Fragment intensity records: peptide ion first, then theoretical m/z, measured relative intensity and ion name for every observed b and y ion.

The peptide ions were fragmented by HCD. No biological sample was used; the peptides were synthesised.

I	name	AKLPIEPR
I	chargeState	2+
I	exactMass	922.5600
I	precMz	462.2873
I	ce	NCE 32
175.119 [10] y1; 200.139 [260] b2; 272.172 [250] y2; 306.179 [120] y5^2; 313.223 [180] b3;
362.721 [20] y6^2; 401.214 [30] y3; 514.298 [50] y4; 611.351 [1000] y5; 724.435 [300] y6
//

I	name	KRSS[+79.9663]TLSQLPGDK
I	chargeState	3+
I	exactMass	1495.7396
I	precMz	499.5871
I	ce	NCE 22
147.113 [100] y1; 208.611 [30] y4^2; 262.140 [20] y2; 265.153 [20] y5^2; 319.161 [30] y3;
320.644 [120] b5^2; 329.182 [70] y6^2; 372.698 [160] y7^2; 377.186 [570] b6^2; 416.214 [1000] y4;
420.702 [240] b7^2; 429.240 [60] y8^2; 484.732 [360] b8^2; 529.298 [400] y5; 541.274 [640] b9^2;
618.311 [20] b11^2; 657.357 [310] y6; 675.824 [210] b12^2; 684.830 [60] y12^2; 744.389 [740] y7;
753.365 [140] b6; 840.398 [40] b7; 857.473 [130] y8; 968.456 [40] b8; 1081.540 [40] b9
//

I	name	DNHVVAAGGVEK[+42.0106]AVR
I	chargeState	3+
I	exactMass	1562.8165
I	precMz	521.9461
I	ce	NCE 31
175.119 [160] y1; 258.169 [30] y4^2; 274.187 [120] y2; 322.690 [60] y5^2; 345.224 [270] y3;
367.136 [160] b3; 372.224 [60] y6^2; 382.688 [40] b8^2; 400.735 [20] y7^2; 411.199 [40] b9^2;
466.204 [240] b4; 515.330 [440] y4; 565.273 [200] b5; 636.310 [260] b6; 644.373 [1000] y5;
707.347 [140] b7; 743.441 [100] y6; 764.369 [70] b8; 800.462 [90] y7; 821.390 [460] b9;
857.484 [170] y8; 920.458 [60] b10; 928.521 [30] y9; 999.558 [20] y10; 1049.501 [40] b11
//

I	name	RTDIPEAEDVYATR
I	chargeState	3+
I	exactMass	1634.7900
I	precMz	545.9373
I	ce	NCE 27
175.119 [40] y1; 255.637 [50] y4^2; 276.167 [80] y2; 292.164 [110] b5^2; 305.171 [30] y5^2;
347.204 [310] y3; 356.685 [60] b6^2; 373.183 [160] b3; 392.203 [90] b7^2; 456.725 [50] b8^2;
462.725 [10] y8^2; 486.267 [800] b4; 510.267 [1000] y4; 514.238 [50] b9^2; 563.772 [30] b10^2;
575.772 [120] y10^2; 583.320 [10] b5; 609.336 [240] y5; 712.362 [510] b6; 724.362 [430] y6;
783.400 [270] b7; 853.405 [170] y7; 912.442 [70] b8; 924.442 [120] y8; 1027.469 [290] b9;
1053.485 [30] y9; 1126.537 [50] b10
//

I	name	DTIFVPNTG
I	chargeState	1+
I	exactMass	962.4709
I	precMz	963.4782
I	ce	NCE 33
177.087 [20] y2; 217.082 [110] b2; 291.130 [110] y3; 330.166 [750] b3; 388.183 [1000] y4;
477.234 [330] b4; 487.251 [110] y5; 576.303 [30] b5
//

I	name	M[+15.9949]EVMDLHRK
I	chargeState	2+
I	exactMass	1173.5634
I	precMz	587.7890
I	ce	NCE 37
147.113 [240] y1; 277.085 [570] b2; 303.214 [165] y2; 334.696 [25] y5^2; 376.154 [481] b3;
400.216 [114] y6^2; 440.273 [240] y3; 449.750 [89] y7^2; 514.271 [25] y8^2; 553.357 [684] y4;
668.384 [494] y5; 799.424 [1000] y6; 898.493 [532] y7; 1027.535 [114] y8
//

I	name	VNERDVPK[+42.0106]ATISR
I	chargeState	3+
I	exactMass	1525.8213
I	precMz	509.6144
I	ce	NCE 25
175.119 [10] y1; 214.119 [30] b2; 238.645 [30] y4^2; 262.151 [50] y2; 274.164 [10] y5^2;
307.648 [40] b5^2; 357.182 [40] b6^2; 375.235 [80] y3; 405.709 [50] b7^2; 407.743 [1000] y7^2;
457.277 [20] y8^2; 476.283 [270] y4; 490.762 [250] b8^2; 526.280 [120] b9^2; 547.320 [510] y5;
576.804 [30] b10^2; 592.841 [20] y10^2; 614.289 [120] b5; 657.362 [160] y11^2; 713.358 [560] b6;
714.384 [390] y12^2; 717.425 [110] y6; 810.410 [20] b7; 814.478 [150] y7; 980.516 [30] b8;
1051.553 [20] b9
//

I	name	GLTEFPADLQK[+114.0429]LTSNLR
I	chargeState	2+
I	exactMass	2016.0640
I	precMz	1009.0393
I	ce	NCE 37
171.113 [100] b2; 175.119 [50] y1; 272.160 [160] b3; 288.203 [30] y2; 401.203 [70] b4;
402.246 [30] y3; 489.278 [110] y4; 590.326 [200] y5; 703.410 [240] y6; 735.407 [100] y12^2;
808.941 [30] y13^2; 945.548 [220] y7; 1073.606 [220] y8; 1186.690 [340] y9; 1301.717 [170] y10;
1372.754 [160] y11; 1469.807 [1000] y12; 1616.875 [100] y13
//

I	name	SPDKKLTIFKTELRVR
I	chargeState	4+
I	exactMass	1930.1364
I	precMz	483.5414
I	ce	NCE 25
175.119 [69] y1; 185.092 [103] b2; 272.190 [965] y4^2; 300.119 [103] b3; 335.200 [69] b6^2;
350.214 [103] y8^3; 385.724 [207] b7^2; 387.235 [138] y6^2; 387.908 [69] y9^3; 421.591 [138] y10^3;
428.214 [34] b4; 442.266 [172] b8^2; 451.283 [276] y7^2; 459.286 [103] y11^3; 501.984 [69] y12^3;
515.800 [69] b9^2; 524.817 [1000] y8^2; 544.682 [414] y13^3; 556.309 [69] b5; 579.848 [34] b10^2;
581.359 [276] y9^2; 583.024 [517] y14^3; 615.375 [138] y15^3; 631.883 [172] y10^2; 669.393 [69] b6;
694.893 [483] b12^2; 752.472 [69] y12^2
//

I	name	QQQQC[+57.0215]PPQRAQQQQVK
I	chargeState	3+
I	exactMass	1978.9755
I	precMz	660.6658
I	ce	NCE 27
147.113 [30] y1; 246.181 [30] y2; 257.124 [160] b2; 385.183 [60] b3; 493.281 [20] y8^2;
513.242 [50] b4; 605.836 [130] y10^2; 654.363 [1000] y11^2; 734.378 [380] y12^2; 798.407 [240] y13^2;
862.436 [280] y14^2; 926.466 [20] y15^2; 1210.665 [20] y10
//

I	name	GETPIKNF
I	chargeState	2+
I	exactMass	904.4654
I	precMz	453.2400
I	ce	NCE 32
166.086 [250] y1; 187.071 [1000] b2; 261.158 [40] y4^2; 280.129 [160] y2; 288.119 [170] b3;
309.684 [660] y5^2; 360.208 [60] y6^2; 408.224 [660] y3; 521.308 [200] y4; 618.361 [730] y5;
719.409 [120] y6; 740.394 [70] b7
//